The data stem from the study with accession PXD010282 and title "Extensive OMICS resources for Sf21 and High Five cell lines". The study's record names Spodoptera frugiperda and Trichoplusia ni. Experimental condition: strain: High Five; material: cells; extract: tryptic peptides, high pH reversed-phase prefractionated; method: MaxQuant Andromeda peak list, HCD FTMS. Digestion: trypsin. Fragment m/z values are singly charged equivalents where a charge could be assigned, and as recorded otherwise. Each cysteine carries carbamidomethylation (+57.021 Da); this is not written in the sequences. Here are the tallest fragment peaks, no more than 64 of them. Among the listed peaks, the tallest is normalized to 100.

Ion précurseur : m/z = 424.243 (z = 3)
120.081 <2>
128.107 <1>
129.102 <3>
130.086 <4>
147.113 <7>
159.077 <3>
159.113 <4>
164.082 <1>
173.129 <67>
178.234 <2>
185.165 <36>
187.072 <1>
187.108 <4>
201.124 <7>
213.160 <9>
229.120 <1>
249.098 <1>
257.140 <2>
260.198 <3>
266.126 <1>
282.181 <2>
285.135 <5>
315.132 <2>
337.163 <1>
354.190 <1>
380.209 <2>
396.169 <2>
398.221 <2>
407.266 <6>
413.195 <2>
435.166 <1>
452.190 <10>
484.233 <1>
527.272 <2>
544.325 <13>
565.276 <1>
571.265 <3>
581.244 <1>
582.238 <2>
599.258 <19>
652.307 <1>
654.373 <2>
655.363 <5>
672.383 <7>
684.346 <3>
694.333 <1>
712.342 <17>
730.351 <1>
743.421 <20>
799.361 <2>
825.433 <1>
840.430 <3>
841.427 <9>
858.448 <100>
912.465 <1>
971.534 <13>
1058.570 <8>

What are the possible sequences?
IVSLN[Deamidated]AQHFLK 99%

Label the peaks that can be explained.
imm(F) (120.081), y1-H2O (129.102), y1-NH3 (130.086), y1 (147.113), internal-N[Deamidated]A-CO (159.077), internal-VS-CO (159.113), internal-SL-CO (173.129), a2 (185.165), internal-N[Deamidated]A (187.072), internal-VS (187.108), internal-SL (201.124), b2 (213.160), internal-LN[Deamidated] (229.120), internal-HF-CO (257.140), y2 (260.198), internal-QH (266.126), b3-H2O (282.181), internal-HF (285.135), internal-N[Deamidated]AQ (315.132), internal-AQH (337.163), internal-HFL (398.221), y3 (407.266), internal-QHF (413.195), internal-N[Deamidated]AQH (452.190), internal-AQHF (484.233), y4 (544.325), y5-NH3 (655.363), y5 (672.383), y6 (743.421), y7-NH3 (841.427), y7 (858.448), y8 (971.534), y9 (1058.570)

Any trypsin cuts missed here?
There are none.

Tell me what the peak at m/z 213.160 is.
That's b2 at m/z 213.160, in other words the first 2 residues (IV), charge 1+.

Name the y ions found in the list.
y1, y2, y3, y4, y5, y6, y7, y8 and y9.

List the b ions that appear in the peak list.
b2.